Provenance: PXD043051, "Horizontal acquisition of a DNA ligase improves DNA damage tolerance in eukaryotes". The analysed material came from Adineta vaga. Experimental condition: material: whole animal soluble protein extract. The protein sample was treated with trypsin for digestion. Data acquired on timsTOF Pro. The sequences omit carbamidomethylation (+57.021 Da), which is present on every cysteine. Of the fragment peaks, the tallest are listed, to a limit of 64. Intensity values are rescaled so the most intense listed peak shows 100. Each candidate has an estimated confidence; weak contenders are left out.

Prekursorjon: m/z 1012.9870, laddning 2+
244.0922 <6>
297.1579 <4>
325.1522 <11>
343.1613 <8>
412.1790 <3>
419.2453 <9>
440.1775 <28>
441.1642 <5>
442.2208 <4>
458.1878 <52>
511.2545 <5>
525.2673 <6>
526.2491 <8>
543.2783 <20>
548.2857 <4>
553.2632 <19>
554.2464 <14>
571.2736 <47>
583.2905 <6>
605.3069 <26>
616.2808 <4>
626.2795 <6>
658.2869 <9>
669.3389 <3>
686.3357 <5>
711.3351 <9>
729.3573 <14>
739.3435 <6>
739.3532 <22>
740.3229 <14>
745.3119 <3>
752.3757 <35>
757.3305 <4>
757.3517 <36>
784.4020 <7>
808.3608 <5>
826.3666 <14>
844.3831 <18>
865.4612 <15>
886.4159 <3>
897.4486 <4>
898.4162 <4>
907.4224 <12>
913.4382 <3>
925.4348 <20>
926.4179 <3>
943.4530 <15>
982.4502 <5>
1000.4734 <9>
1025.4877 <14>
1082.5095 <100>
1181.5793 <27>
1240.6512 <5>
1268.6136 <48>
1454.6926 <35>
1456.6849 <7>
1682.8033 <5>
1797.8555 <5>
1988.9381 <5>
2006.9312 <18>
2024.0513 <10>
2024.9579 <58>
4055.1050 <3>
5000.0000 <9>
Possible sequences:
* ENVDIWSVGCIFGEMIR: 0.99
Elemental formula: C89H137N23O27S2 | Mass error: +4.9 ppm | Bonds covered: 13 of 16 | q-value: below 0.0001 | Precursor neutral mass: 2023.959 Da | Order not fixed by the main ion series: E1-N2, M15-R17
Assigned peaks: 1082.5095 is y9 | 2024.9579 is precursor | 458.1878 is b4 | 1268.6136 is y11 | 571.2736 is b5 | 757.3517 is b6 | 1454.6926 is y12 | 752.3757 is y6 | 440.1775 is b4-H2O | 1181.5793 is y10 | 605.3069 is y5 | 925.4348 is b8-H2O | 543.2783 is a5 | 553.2632 is b5-H2O | 844.3831 is b7 | 943.4530 is b8 | 865.4612 is y7 | 1025.4877 is y8 | 826.3666 is b7-H2O | 554.2464 is b5-NH3 | 740.3229 is b6-NH3 | 729.3573 is a6 | 325.1522 is b3-H2O | 419.2453 is y3 | 1000.4734 is b9 | 343.1613 is b3 | 739.3435 is b6-H2O | 244.0922 is b2 | 441.1642 is b4-NH3 | 1682.8033 is y14 | 548.2857 is y4 | 926.4179 is b8-NH3